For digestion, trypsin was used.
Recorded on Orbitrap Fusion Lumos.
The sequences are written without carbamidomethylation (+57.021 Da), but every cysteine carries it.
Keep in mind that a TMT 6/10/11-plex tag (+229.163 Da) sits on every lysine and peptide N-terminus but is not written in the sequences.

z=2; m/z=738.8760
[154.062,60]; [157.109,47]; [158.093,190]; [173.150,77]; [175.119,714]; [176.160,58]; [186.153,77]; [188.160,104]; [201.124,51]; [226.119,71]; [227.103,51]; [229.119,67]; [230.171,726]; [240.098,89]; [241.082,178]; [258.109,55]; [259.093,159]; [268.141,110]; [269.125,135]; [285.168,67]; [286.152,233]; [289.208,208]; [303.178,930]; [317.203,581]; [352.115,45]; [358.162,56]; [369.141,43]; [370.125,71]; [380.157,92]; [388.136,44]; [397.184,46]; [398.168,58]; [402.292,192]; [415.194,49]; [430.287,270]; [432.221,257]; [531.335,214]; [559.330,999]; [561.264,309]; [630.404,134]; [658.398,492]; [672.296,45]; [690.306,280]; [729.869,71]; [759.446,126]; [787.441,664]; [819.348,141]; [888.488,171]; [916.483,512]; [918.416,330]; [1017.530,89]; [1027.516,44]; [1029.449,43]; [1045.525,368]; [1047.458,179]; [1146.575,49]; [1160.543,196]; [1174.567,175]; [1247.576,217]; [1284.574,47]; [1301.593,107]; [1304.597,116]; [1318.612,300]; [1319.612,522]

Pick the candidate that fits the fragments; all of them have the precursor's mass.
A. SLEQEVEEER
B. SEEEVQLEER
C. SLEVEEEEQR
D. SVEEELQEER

Best fit: C

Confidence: 0.99
Explained peaks: {"157.109": "y1-H2O", "158.093": "y1-NH3", "175.119": "y1", "201.124": "EV-CO internal", "229.119": "EV internal", "230.171": "tag ion", "240.098": "EQ-H2O internal", "241.082": "EE-H2O internal", "258.109": "EQ internal", "259.093": "EE internal", "285.168": "y2-H2O", "286.152": "y2-NH3", "289.208": "a1", "303.178": "y2", "317.203": "b1", "358.162": "EVE internal", "370.125": "EEE-H2O internal", "388.136": "EEE internal", "402.292": "a2", "415.194": "y3-NH3", "430.287": "b2", "432.221": "y3", "531.335": "a3", "559.330": "b3", "561.264": "y4", "630.404": "a4", "658.398": "b4", "672.296": "y5-H2O", "690.306": "y5", "729.869": "precursor-H2O++", "759.446": "a5", "787.441": "b5", "819.348": "y6", "888.488": "a6", "916.483": "b6", "918.416": "y7", "1017.530": "a7", "1027.516": "b7-H2O", "1029.449": "y8-H2O", "1045.525": "b7", "1047.458": "y8", "1146.575": "a8", "1160.543": "y9", "1174.567": "b8"}